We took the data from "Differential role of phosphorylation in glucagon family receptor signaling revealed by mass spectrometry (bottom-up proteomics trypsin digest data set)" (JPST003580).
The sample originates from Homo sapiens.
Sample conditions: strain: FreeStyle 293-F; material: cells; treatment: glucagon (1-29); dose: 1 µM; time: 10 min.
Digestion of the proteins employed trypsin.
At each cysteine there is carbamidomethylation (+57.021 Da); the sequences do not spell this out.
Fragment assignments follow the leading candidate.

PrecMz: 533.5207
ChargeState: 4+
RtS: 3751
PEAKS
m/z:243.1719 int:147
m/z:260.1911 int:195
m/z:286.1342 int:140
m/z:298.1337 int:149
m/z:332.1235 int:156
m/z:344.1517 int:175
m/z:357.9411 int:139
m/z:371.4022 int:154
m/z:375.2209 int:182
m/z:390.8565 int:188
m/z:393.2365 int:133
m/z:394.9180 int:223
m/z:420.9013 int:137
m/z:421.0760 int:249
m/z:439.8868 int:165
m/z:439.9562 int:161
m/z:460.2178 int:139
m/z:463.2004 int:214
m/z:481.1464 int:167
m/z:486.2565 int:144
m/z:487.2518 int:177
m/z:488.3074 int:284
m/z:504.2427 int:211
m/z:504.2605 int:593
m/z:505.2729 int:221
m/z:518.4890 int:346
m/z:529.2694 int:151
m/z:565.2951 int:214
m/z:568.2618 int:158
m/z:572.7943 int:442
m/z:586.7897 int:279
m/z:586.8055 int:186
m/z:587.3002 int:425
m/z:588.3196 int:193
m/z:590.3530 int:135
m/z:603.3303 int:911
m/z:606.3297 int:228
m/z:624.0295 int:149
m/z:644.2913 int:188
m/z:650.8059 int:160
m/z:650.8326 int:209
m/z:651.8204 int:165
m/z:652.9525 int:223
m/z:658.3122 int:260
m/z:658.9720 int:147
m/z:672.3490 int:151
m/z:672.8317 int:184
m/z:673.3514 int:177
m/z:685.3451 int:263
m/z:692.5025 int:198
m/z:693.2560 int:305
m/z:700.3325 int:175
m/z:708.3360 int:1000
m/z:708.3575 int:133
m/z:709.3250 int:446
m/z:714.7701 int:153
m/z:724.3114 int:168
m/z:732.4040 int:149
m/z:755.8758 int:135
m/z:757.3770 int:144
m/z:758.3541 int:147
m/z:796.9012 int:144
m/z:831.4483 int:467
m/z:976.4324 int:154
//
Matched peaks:
260.1911: y2
375.2209: y3
504.2605: y4
603.3303: y5
831.4483: y7
529.2694: b5
658.3122: b6
586.7897: b10^2
650.8326: b11^2
708.3360: b12^2
243.1719: y2-17
486.2565: y4-18
755.8758: b13-18^2
Rank 1: GRLDSELRNMQDLVEDLK
Estimated probability: 0.90
Bonds covered: 9 of 17; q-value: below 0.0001; Residues whose order the peaks leave open: G1-S5, L7-M10, L17-K18